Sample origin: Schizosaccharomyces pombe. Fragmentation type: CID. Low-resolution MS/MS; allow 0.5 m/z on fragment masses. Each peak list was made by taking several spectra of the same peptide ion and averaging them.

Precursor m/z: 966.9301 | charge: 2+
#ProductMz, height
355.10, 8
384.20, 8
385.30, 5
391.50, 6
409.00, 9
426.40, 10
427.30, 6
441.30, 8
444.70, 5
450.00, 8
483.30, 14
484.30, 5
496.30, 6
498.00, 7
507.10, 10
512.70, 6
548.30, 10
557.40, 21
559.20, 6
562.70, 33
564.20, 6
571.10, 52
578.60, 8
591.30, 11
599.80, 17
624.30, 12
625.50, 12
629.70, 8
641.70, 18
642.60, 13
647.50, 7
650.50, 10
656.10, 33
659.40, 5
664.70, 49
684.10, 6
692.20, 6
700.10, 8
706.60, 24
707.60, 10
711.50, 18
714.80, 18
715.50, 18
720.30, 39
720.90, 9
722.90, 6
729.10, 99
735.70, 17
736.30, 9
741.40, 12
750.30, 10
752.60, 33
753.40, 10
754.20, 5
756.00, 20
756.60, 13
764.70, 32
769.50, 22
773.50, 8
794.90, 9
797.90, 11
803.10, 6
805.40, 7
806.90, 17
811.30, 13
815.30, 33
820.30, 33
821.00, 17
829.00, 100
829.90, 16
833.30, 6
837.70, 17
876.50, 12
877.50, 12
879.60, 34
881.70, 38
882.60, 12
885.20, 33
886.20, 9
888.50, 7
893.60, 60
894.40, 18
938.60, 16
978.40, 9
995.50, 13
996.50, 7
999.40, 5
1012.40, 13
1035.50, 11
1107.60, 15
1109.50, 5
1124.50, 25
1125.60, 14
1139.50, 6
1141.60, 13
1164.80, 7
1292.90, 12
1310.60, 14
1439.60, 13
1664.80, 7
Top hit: RLRSQQEGGEGEEAEEE
ID confidence: confident
Chemical formula: C75H121N25O35 | Cleavages seen: 11 of 16 | Species: Schizosaccharomyces pombe | Residues the ladder does not order: R1-R3, S4-Q6, G11-E12
Annotated peaks: b15²⁺ = 829.00 | b13²⁺ = 729.10 | b16²⁺ = 893.60 | b12²⁺ = 664.70 | b14²⁺ = 764.70 | b10-NH3 = 1124.50 | b6 = 769.50 | b8-NH3 = 938.60 | b10-NH3+i = 1125.60 | b12-NH3 = 1310.60 | b10 = 1141.60 | b13-NH3 = 1439.60 | b9-NH3 = 995.50 | b9 = 1012.40 | a6 = 741.40 | b5-NH3 = 624.30 | y10 = 1035.50 | b3 = 426.40 | y9 = 978.40 | b9-NH3+i = 996.50 | b4-NH3 = 496.30